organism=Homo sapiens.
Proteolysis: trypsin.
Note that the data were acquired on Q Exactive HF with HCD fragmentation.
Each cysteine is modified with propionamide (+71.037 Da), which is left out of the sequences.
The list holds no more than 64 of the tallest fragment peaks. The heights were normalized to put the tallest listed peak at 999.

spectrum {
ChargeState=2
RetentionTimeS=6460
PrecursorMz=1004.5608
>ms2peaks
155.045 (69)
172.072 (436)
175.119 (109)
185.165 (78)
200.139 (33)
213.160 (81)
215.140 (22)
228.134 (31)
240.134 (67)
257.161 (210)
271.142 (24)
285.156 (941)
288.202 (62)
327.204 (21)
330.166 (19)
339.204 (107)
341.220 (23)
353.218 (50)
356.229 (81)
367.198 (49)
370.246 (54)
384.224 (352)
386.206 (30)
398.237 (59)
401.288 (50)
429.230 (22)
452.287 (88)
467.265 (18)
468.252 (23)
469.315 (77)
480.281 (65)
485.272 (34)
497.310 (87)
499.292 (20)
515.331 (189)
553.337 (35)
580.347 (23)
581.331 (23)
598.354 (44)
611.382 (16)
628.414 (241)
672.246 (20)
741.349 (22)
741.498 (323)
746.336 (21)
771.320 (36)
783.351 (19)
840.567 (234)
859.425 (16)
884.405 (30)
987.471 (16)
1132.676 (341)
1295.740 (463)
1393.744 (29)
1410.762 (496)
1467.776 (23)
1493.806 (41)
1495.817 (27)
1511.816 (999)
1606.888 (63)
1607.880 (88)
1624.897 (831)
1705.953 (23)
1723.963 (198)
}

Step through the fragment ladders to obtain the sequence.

Converting the precursor at m/z 1004.5608 (2+) to neutral mass gives 2007.107 Da.

The y ions, taken from the C-terminus, build up from water plus a proton (19.018):
y1 175.119: +156.101 = R
y2 288.202: +113.083 = L/I
y3 401.288: +113.086 = L/I
y4 515.331: +114.043 = N
y5 628.414: +113.083 = L/I
y6 741.498: +113.084 = L/I
y7 840.567: +99.069 = V
y9 1132.676: +292.109 = a gap that may be E + Y (this step gives no order)
y10 1295.740: +163.064 = Y
y11 1410.762: +115.022 = D
y12 1511.816: +101.054 = T
y13 1624.897: +113.081 = L/I
y14 1723.963: +99.066 = V
Subtracting the last y ion from MH+: 284.15 = a gap that may be Q + R (this step gives no order)

b ladder, read from the N-terminal end, beginning with a proton (1.007):
b2 172.072: +171.065 = a gap that may be G + N (this step gives no order)
b3 285.156: +113.084 = L/I
b4 384.224: +99.068 = V
b5 497.310: +113.086 = L/I
b6 598.354: +101.044 = T

Putting the steps together: (171.065 Da)LVLTDY(292.109 Da)VLLNLLR. This is not a full sequence. L stands for leucine or isoleucine, which have the same mass.

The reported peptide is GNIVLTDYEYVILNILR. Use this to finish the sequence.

171.065 = GN (calculated 171.064)
292.109 = EY (calculated 292.106)
The peptide's calculated mass is 2007.104 Da.

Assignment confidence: firm, 99%
Annotated peaks:
- y12, 1511.816
- b3, 285.156
- y13, 1624.897
- y11, 1410.762
- y10, 1295.740
- b2, 172.072
- b4, 384.224
- y9, 1132.676
- y6, 741.498
- y5, 628.414
- y7, 840.567
- a3, 257.161
- y14, 1723.963
- y4, 515.331
- y1, 175.119
- y13-NH3, 1607.880
- b5, 497.310
- internal IV, 213.160
- a4, 356.229
- internal IV-CO, 185.165
- a5, 469.315
- b2-NH3, 155.045
- b5-NH3, 480.281
- y13-H2O, 1606.888
- y2, 288.202
- y3, 401.288
- b4-NH3, 367.198
- b6, 598.354
- internal NI-CO, 200.139
- internal NI, 228.134
- y11-NH3, 1393.744
- y14-H2O, 1705.953
- b6-H2O, 580.347
- b6-NH3, 581.331
- internal ILN, 341.220
- internal LT, 215.140
- internal NIV, 327.204
- internal LTD, 330.166
- b8-NH3, 859.425
- y5-NH3, 611.382
- b9-H2O, 987.471